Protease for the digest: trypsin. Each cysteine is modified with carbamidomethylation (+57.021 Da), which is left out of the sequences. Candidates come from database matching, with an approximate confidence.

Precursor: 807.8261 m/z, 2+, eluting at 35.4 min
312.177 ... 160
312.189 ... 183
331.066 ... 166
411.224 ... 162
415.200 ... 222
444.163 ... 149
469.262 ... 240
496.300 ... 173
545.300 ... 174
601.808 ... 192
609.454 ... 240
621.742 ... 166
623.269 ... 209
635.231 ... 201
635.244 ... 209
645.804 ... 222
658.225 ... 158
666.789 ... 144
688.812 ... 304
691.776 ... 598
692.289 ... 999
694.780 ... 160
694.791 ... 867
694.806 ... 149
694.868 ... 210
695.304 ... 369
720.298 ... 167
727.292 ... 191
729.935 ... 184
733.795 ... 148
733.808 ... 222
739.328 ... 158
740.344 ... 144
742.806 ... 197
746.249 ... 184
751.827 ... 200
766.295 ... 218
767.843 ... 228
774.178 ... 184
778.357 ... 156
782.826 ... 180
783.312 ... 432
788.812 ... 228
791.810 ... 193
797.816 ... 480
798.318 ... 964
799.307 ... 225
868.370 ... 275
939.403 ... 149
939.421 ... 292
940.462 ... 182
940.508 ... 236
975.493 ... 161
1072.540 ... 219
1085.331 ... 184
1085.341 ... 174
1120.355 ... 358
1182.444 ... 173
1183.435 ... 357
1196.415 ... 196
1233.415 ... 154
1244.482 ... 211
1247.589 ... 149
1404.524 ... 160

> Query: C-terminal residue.
R = arginine.

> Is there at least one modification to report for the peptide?
Yes, this peptide has phosphorylation on Y5 and phosphorylation on Y8.

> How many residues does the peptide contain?
Peptide length = 12 residues.

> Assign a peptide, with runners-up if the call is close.
  MTLSY[Phospho]AEY[Phospho]LAHR	90%
  MTLS[Phospho]YAEY[Phospho]LAHR	10%
The site of the modification is ambiguous.

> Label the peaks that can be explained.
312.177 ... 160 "y2"
312.189 ... 183 "n/a"
331.066 ... 166 "n/a"
411.224 ... 162 "n/a"
415.200 ... 222 "b4-H2O"
444.163 ... 149 "n/a"
469.262 ... 240 "n/a"
496.300 ... 173 "y4"
545.300 ... 174 "n/a"
601.808 ... 192 "n/a"
609.454 ... 240 "n/a"
621.742 ... 166 "n/a"
623.269 ... 209 "n/a"
635.231 ... 201 "n/a"
635.244 ... 209 "y9(2+)"
645.804 ... 222 "n/a"
658.225 ... 158 "b5-H2O"
666.789 ... 144 "n/a"
688.812 ... 304 "n/a"
691.776 ... 598 "y10(2+)"
692.289 ... 999 "n/a"
694.780 ... 160 "n/a"
694.791 ... 867 "n/a"
694.806 ... 149 "n/a"
694.868 ... 210 "n/a"
695.304 ... 369 "n/a"
720.298 ... 167 "n/a"
727.292 ... 191 "n/a"
729.935 ... 184 "n/a"
733.795 ... 148 "y11-NH3(2+)"
733.808 ... 222 "n/a"
739.328 ... 158 "y5"
740.344 ... 144 "n/a"
742.806 ... 197 "n/a"
746.249 ... 184 "n/a"
751.827 ... 200 "n/a"
766.295 ... 218 "n/a"
767.843 ... 228 "n/a"
774.178 ... 184 "n/a"
778.357 ... 156 "n/a"
782.826 ... 180 "n/a"
783.312 ... 432 "n/a"
788.812 ... 228 "n/a"
791.810 ... 193 "n/a"
797.816 ... 480 "n/a"
798.318 ... 964 "n/a"
799.307 ... 225 "prec-NH3(2+)"
868.370 ... 275 "y6"
939.403 ... 149 "y7"
939.421 ... 292 "n/a"
940.462 ... 182 "n/a"
940.508 ... 236 "n/a"
975.493 ... 161 "n/a"
1072.540 ... 219 "n/a"
1085.331 ... 184 "n/a"
1085.341 ... 174 "n/a"
1120.355 ... 358 "n/a"
1182.444 ... 173 "y8"
1183.435 ... 357 "n/a"
1196.415 ... 196 "n/a"
1233.415 ... 154 "n/a"
1244.482 ... 211 "n/a"
1247.589 ... 149 "n/a"
1404.524 ... 160 "n/a"

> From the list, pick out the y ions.
y2, y4, y5, y6, y7, y8, y9 and y10.

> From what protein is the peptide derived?
Nuclear protein AMMECR1 (AMMECR1, Q9Y4X0), residues 302 to 313.

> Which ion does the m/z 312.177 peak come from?
m/z 312.177 represents y2, namely the last 2 residues (HR), charge 1+.